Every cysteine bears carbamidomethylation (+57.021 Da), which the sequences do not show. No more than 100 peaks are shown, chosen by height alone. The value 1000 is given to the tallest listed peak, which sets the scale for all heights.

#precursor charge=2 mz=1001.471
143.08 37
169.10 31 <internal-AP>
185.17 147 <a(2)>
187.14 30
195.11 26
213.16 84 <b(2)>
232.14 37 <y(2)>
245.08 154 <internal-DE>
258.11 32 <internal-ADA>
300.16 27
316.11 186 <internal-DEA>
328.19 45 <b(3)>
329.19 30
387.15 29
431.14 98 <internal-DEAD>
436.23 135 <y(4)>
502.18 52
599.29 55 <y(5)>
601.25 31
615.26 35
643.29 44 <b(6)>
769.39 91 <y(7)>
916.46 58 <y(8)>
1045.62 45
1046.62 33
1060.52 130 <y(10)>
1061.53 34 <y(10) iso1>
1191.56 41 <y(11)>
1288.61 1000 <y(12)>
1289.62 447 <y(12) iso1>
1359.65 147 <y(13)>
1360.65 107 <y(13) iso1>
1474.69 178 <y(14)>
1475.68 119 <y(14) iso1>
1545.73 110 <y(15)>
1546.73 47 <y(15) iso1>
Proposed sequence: IVDEADAPMGSFGLYGFGR
Certainty: 99%
Theoretical neutral mass: 2000.9302 Da; Backbone bonds with an ion: 13 of 18; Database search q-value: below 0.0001; From protein: Acylamino-acid-releasing enzyme (CCNA_01100, A0A0H3C6H0); Measured neutral mass: 2000.927 Da; Order not fixed by the main ion series: I1-V2, G10-S11, G13-L14, G16-F17, G18-R19

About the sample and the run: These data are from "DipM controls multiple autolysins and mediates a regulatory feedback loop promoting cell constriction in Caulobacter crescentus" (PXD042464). The sample analysed here came from Caulobacter vibrioides. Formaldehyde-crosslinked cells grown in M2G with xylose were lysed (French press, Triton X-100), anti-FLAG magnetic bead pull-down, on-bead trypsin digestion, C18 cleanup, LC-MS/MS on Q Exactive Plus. Sample conditions: strain: NA1000 derivative; material: cells; extract: anti-FLAG co-immunoprecipitation after formaldehyde crosslinking. Proteins were digested with trypsin. Measured on Q Exactive Plus (HCD).